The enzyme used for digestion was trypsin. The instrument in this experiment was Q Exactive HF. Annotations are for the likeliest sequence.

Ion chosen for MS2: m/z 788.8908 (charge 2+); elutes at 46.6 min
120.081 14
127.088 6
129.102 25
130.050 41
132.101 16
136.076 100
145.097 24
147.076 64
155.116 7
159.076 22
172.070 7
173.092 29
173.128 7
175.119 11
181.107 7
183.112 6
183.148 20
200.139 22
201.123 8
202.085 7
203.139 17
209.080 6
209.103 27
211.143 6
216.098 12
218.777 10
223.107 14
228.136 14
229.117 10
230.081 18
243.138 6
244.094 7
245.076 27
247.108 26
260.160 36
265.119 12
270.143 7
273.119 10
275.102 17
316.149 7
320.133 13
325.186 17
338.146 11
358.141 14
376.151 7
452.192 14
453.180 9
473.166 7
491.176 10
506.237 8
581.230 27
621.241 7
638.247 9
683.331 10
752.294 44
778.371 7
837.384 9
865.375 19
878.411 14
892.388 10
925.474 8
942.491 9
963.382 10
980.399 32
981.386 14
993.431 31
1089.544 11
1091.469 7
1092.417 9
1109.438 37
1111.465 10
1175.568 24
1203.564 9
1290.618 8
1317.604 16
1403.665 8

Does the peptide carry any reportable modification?
No, there is none to report.

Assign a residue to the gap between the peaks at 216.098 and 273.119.
The separation is 57.021, consistent with glycine (G) at residue mass 57.021.

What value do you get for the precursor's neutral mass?
1575.767 Da, which is the difference m/z − 1.00728 multiplied by 2.

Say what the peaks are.
147.076 y1+ | 260.160 y2+ | 942.491 y8+ | 159.076 b2+ | 216.098 b3+ | 273.119 b4+ | 878.411 b9+ | 993.431 b10+ | 1203.564 b12+ | 1317.604 b13+ | 130.050 y1-NH3+ | 243.138 y2-NH3+ | 925.474 y8-NH3+ | 172.070 GGG internal | 325.186 PLN internal | 506.237 FSRD internal | 120.081 imm. F

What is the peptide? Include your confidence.
- TGGGSQFSRDPLNLQ (confident, 99%)